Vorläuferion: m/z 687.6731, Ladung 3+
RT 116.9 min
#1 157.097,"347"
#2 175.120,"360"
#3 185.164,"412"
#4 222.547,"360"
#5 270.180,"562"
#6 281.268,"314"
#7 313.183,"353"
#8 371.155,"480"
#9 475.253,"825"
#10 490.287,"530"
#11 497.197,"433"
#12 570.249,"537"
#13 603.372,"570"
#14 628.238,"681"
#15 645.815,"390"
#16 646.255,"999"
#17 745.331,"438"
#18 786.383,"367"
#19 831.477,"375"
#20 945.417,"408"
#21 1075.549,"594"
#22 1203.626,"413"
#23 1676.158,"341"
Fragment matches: y4 = 490.287; y5 +L = 603.372; y7 +DI = 831.477; y9 +DE = 1075.549; y10 +Q = 1203.626; b4 = 371.155; b7 +GSM = 646.255; b8 +V = 745.331; b6-H2O = 497.197; b7-H2O = 628.238; a2 = 157.097
Candidates:
#1 PSGEGSMVLQDEDILETIK (prob. 0.90)
Modifications: none; Intensity explained: 53%; Backbone bonds with an ion: 8 of 18; Taxon: Cupriavidus metallidurans

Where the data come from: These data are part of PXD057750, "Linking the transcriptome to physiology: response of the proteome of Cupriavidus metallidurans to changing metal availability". The analysed material came from Cupriavidus metallidurans CH34. Recorded for this sample: medium: Tris-buffered mineral salt medium with sodium gluconate. Protease used: trypsin. Data were collected with HCD fragmentation on Orbitrap Exploris 480.